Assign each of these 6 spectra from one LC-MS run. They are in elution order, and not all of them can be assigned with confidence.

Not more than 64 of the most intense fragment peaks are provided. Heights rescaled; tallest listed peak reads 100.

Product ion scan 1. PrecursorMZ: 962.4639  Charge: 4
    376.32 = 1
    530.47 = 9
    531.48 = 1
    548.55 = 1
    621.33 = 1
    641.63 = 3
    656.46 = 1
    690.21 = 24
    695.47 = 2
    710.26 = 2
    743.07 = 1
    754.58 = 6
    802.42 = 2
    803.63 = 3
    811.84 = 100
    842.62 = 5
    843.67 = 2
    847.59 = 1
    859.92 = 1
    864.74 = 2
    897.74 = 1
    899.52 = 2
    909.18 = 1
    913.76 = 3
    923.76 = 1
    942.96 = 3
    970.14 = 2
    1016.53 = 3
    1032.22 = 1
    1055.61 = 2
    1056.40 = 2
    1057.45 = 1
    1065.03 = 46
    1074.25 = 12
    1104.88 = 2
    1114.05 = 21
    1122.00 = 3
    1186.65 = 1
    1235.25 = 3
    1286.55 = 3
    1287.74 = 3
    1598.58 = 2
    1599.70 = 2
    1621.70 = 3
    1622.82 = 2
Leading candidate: (tmt)-ASASRPQPAPADGADPPPAEEPEARPDGEGS(ph)PGK(tmt)
Match probability: 0.90
Intensity explained: 73%
Bond coverage: 7 of 33
Protein's organism: Homo sapiens
Precursor neutral mass: 3845.826 Da
Peak assignments:
- 530.47: y3
- 531.48: y3 iso1
- 641.63: y11-H3PO4^2+
- 656.46: y5-H3PO4
- 690.21: b12^2+
- 803.63: y13^2+
- 811.84: b15^2+
- 842.62: y7-H3PO4
- 843.67: y7-H3PO4 iso1
- 970.14: b27^3+
- 1055.61: y8
- 1065.03: y18^2+
- 1074.25: b31-H3PO4^3+
- 1621.70: b15
- 1622.82: b15 iso1

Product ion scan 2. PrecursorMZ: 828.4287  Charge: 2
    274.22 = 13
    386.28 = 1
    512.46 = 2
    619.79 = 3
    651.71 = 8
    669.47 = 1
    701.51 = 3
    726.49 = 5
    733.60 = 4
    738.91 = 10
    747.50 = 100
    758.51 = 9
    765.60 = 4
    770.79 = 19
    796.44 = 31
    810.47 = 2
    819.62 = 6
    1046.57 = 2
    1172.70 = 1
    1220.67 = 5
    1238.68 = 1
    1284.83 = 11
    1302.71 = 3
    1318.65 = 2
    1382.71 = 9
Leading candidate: (tmt)-RGS(ph)NVALM(ox)LDVR
Match probability: 0.90
Intensity explained: 30%
Bond coverage: 3 of 11
Protein's organism: Homo sapiens
Precursor neutral mass: 1654.843 Da
Peak assignments:
- 274.22: y2
- 386.28: b1
- 512.46: b3-H3PO4
- 796.44: b6-H3PO4
- 819.62: p-H2O^2+
- 1046.57: y9
- 1172.70: y11-H3PO4
- 1284.83: b10-H3PO4
- 1382.71: b10

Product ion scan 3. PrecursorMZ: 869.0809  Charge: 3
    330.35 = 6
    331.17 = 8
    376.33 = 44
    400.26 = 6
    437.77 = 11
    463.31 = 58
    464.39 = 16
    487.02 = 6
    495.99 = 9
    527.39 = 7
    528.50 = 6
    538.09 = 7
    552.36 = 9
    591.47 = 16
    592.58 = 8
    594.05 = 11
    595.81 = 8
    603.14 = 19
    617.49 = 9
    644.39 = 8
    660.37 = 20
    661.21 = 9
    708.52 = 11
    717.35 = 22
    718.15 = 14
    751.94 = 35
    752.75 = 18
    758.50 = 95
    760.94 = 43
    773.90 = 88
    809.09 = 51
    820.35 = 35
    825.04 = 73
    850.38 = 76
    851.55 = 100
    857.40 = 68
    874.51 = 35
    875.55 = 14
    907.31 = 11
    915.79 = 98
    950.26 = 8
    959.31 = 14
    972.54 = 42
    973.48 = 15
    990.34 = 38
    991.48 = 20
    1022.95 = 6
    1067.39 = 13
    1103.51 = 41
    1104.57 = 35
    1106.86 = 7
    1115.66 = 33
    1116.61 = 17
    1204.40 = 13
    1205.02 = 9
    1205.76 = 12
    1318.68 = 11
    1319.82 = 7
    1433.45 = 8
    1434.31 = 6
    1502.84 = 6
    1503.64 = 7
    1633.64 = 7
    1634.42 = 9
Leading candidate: (tmt)-NSADDEELTNDSLTLS(ph)QSK(tmt)
Match probability: 0.98
Intensity explained: 50%
Bond coverage: 11 of 18
Protein's organism: Homo sapiens
Precursor neutral mass: 2604.221 Da
Peak assignments:
- 376.33: y1
- 437.77: y6-H3PO4^2+
- 463.31: y2
- 464.39: y2 iso1
- 487.02: y6^2+
- 538.09: y8-H3PO4^2+
- 552.36: b8^2+
- 591.47: y3
- 594.05: b9-H2O^2+
- 595.81: y9-H3PO4^2+
- 603.14: b9^2+
- 644.39: y9^2+
- 660.37: y4-H3PO4
- 661.21: y4-H3PO4 iso1
- 708.52: b11-H2O^2+
- 717.35: b11^2+
- 751.94: y11^2+
- 758.50: y4
- 760.94: b12^2+
- 874.51: y6-H3PO4
- 875.55: y6-H3PO4 iso1
- 959.31: b16-H3PO4^2+
- 972.54: y6
- 973.48: y6 iso1
- 990.34: b7
- 991.48: b7 iso1
- 1022.95: b17-H3PO4^2+
- 1103.51: b8
- 1104.57: b8 iso1
- 1115.66: b18^2+
- 1318.68: b10
- 1319.82: b10 iso1
- 1502.84: y11
- 1503.64: b12-NH3
- 1633.64: b13

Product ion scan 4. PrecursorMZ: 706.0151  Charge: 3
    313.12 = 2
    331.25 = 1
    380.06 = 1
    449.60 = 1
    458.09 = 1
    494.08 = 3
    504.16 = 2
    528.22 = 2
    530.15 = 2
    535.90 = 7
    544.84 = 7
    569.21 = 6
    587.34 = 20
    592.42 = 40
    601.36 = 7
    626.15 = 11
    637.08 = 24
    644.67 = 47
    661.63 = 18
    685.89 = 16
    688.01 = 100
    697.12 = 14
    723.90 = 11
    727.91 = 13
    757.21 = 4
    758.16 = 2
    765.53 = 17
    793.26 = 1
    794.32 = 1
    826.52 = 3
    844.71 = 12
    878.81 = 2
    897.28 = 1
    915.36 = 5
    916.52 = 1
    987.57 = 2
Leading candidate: (tmt)-NM(ox)PGLSAATLASLGGTS(ph)SR
Match probability: 0.60
Close rivals: (tmt)-NM(ox)PGLSAATLASLGGTSS(ph)R, probability 0.35; (tmt)-NM(ox)PGLSAATLASLGGT(ph)SSR, probability 0.05
These differ only in where the modification sits.
Protein's organism: Homo sapiens
Precursor neutral mass: 2115.023 Da
Peak assignments, assuming the first:
- 331.25: y3-H3PO4
- 530.15: y4
- 535.90: b9-H2O^2+
- 544.84: b9^2+
- 569.21: y5-H2O
- 587.34: y5
- 626.15: y6-H2O
- 637.08: b11^2+
- 644.67: y6
- 826.52: y8-H2O
- 844.71: b16^2+
- 915.36: y9
- 987.57: b8

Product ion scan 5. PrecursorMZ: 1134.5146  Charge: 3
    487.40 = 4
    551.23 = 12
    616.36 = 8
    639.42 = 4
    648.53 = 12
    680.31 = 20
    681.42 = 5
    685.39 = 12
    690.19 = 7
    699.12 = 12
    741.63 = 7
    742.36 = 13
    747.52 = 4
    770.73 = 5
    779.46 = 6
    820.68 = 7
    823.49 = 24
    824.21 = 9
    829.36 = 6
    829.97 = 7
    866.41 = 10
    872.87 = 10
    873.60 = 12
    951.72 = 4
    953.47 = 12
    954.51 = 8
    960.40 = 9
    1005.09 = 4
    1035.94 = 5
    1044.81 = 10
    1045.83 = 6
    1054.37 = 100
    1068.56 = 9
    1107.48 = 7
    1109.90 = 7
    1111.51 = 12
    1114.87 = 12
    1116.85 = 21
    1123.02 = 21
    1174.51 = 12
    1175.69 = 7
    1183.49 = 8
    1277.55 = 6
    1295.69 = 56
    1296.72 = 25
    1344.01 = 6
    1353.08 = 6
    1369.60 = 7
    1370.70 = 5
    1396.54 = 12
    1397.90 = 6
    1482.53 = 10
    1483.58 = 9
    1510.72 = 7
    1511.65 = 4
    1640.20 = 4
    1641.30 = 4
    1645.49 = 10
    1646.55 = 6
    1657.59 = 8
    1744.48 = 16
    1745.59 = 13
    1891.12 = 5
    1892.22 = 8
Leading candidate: (tmt)-VS(ph)PSSTEADGELYVFNTPSGTSSVETQM(ox)R
Match probability: 0.55
Close rivals: (tmt)-VSPSS(ph)TEADGELYVFNTPSGTSSVETQM(ox)R, probability 0.20; (tmt)-VSPS(ph)STEADGELYVFNTPSGTSSVETQM(ox)R, probability 0.15; (tmt)-VSPSST(ph)EADGELYVFNTPSGTSSVETQM(ox)R, probability 0.05
These differ only in where the modification sits.
Protein's organism: Homo sapiens
Precursor neutral mass: 3400.522 Da
Peak assignments, assuming the first:
- 551.23: y4
- 648.53: y12^2+
- 680.31: y5 or b4
- 685.39: b11^2+
- 699.12: y13^2+
- 779.46: y6
- 824.21: b14-H3PO4^2+
- 829.36: y15^2+
- 866.41: y7
- 872.87: b14^2+
- 953.47: y8
- 960.40: y17^2+
- 1005.09: b17-H3PO4^2+
- 1044.81: b17-H2O^2+
- 1054.37: y9
- 1068.56: b8
- 1109.90: y20^2+
- 1111.51: y10
- 1174.51: b20^2+
- 1183.49: b9
- 1277.55: y12-H2O
- 1295.69: y12
- 1296.72: y12 iso1
- 1369.60: b11
- 1370.70: b11 iso1
- 1396.54: y13
- 1482.53: b12
- 1483.58: b12 iso1
- 1510.72: y14
- 1511.65: y14 iso1
- 1645.49: b13
- 1646.55: b13 iso1
- 1657.59: y15

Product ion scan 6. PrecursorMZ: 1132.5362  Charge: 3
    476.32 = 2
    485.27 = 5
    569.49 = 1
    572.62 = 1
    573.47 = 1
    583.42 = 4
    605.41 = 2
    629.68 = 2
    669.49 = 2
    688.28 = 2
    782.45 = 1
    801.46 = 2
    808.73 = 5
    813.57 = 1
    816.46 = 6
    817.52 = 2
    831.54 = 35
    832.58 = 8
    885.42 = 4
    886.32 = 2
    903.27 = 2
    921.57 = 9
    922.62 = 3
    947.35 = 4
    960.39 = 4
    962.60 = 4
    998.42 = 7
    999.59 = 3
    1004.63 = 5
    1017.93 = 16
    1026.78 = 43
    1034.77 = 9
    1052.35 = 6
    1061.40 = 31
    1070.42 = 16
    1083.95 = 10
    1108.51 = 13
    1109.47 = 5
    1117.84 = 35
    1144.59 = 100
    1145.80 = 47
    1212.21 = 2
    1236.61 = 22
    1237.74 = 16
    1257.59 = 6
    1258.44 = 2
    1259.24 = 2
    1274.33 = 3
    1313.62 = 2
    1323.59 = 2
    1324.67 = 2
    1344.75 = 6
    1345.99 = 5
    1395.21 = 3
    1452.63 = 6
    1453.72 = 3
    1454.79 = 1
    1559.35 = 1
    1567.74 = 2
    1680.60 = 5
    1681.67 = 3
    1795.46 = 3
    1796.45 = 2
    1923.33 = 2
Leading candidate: (tmt)-ATT(ph)PQLTDVSEDLDQQSLPSEPEETLSR
Match probability: 0.70
Close rivals: (tmt)-AT(ph)TPQLTDVSEDLDQQSLPSEPEETLSR, probability 0.25
These differ only in where the modification sits.
Protein's organism: Homo sapiens
Precursor neutral mass: 3394.587 Da
Peak assignments, assuming the first:
- 476.32: y4
- 485.27: b3-H3PO4
- 583.42: b3
- 605.41: y5
- 831.54: y7
- 832.58: y7 iso1
- 921.57: b6
- 922.62: b6 iso1
- 960.39: y8
- 962.60: b15^2+
- 1004.63: b7-H2O
- 1017.93: b16-H2O^2+ or b16-NH3^2+
- 1026.78: b16^2+
- 1061.40: b17-H2O^2+
- 1070.42: b17^2+
- 1117.84: b18-H2O^2+
- 1144.59: y10
- 1236.61: b9
- 1237.74: b9 iso1
- 1257.59: y11
- 1258.44: y11 iso1
- 1274.33: b21-H2O^2+
- 1323.59: b10
- 1324.67: b10 iso1
- 1344.75: y12
- 1452.63: b11
- 1453.72: b11 iso1

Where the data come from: Sample from Homo sapiens. Recorded for this sample: strain: ALL-5 primary acute lymphoblastic leukemia cells; material: cells (G1 phase, elutriated); health: acute lymphoblastic leukemia; medium: Iscove's Modified Dulbecco's Medium with supplements; extract: phosphopeptide enriched (TiO2 and Fe-NTA). Protein digestion was performed with trypsin. Instrument: Orbitrap Fusion Lumos. MS2 resolution: low (0.5 m/z tolerance).